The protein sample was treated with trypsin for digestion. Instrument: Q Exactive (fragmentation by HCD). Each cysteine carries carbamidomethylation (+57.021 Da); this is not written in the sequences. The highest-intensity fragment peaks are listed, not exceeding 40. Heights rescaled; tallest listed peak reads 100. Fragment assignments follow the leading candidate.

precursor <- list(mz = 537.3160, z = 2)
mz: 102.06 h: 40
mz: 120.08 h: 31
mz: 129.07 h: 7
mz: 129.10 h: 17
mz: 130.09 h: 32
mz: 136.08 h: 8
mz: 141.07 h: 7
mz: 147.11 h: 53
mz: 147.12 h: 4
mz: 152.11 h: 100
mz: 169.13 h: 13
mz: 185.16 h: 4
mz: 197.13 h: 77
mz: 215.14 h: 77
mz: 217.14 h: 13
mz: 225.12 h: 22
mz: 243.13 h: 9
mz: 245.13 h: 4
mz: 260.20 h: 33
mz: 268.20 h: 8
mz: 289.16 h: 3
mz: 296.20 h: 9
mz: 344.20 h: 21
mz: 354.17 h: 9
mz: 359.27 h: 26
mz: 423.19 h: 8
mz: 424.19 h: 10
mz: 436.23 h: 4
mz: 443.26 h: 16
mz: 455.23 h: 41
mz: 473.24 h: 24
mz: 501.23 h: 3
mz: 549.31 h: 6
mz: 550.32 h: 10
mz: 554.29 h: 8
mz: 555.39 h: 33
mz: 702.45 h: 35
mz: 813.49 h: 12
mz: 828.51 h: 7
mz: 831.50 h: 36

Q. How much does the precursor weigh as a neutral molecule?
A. By the relation M = (m/z − 1.00728) × 2, M is 1072.617 Da.

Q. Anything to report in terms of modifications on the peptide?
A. Affirmative: crotonylation on K5.

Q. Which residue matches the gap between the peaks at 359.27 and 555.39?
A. Gap 196.12: lysine (K) with crotonylation, residue mass 196.12.

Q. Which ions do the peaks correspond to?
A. 147.11 y1+, 260.20 y2+, 359.27 y3+, 555.39 y4+, 702.45 y5+, 831.50 y6+, 243.13 b2+, 129.10 y1-H2O+, 130.09 y1-NH3+, 813.49 y6-H2O+, 225.12 b2-H2O+, 354.17 b3-H2O+, 501.23 b4-H2O+, 102.06 a1+, 215.14 a2+, 268.20 int K(cr)V-CO, 296.20 int K(cr)V, 344.20 int FK(cr), 443.26 int FK(cr)V, 455.23 int EFK(cr)-H2O, 473.24 int EFK(cr), 120.08 F immonium

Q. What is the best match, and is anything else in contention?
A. ELEFK(cr)VIK 0.99